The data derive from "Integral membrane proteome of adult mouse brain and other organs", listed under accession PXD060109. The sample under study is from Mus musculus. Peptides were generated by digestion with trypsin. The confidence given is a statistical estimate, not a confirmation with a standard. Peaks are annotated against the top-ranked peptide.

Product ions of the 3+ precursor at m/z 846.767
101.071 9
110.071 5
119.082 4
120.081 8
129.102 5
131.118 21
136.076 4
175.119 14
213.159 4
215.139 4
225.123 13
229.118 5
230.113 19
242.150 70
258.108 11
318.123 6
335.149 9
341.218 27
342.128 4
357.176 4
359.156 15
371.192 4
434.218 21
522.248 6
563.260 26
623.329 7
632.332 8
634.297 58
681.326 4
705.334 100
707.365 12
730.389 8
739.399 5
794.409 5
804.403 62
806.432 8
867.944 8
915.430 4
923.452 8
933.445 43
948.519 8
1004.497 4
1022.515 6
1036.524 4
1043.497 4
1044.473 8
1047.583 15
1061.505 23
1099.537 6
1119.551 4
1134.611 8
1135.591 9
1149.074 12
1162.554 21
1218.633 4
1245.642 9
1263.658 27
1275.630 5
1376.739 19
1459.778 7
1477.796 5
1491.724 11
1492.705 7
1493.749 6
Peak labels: 101.071: immonium Q; 110.071: immonium H; 175.119: y1; 213.159: int. VL; 215.139: int. IT; 225.123: b2-NH3; 229.118: int. LD; 230.113: int. TQ; 242.150: b2; 258.108: int. QE; 318.123: y2-NH3; 335.149: y2; 341.218: b3; 357.176: int. QEV; 359.156: int. TQE; 371.192: int. EVAA; 434.218: y3; 522.248: y9-H2O^2+; 563.260: y4; 623.329: b11-H2O^2+; 632.332: b11^2+; 634.297: y5; 705.334: y6; 730.389: b13-H2O^2+; 739.399: b13^2+; 804.403: y7; 867.944: b15^2+; 915.430: y8-H2O; 933.445: y8; 948.519: b8; 1043.497: y9-H2O; 1044.473: y9-NH3; 1047.583: b9; 1061.505: y9; 1099.537: y19^2+; 1134.611: b10; 1149.074: y20^2+; 1162.554: y10; 1245.642: b11-H2O; 1263.658: b11; 1275.630: y11; 1376.739: b12; 1459.778: b13-H2O; 1477.796: b13
Best match: LQVLELDHVSEITQEVAAEVC(+57.02)R
Reliability: 0.99
Not ruled out: none found
Modifications: carbamidomethylation on C21
Matched intensity: 84%
Measured neutral mass: 2537.279 Da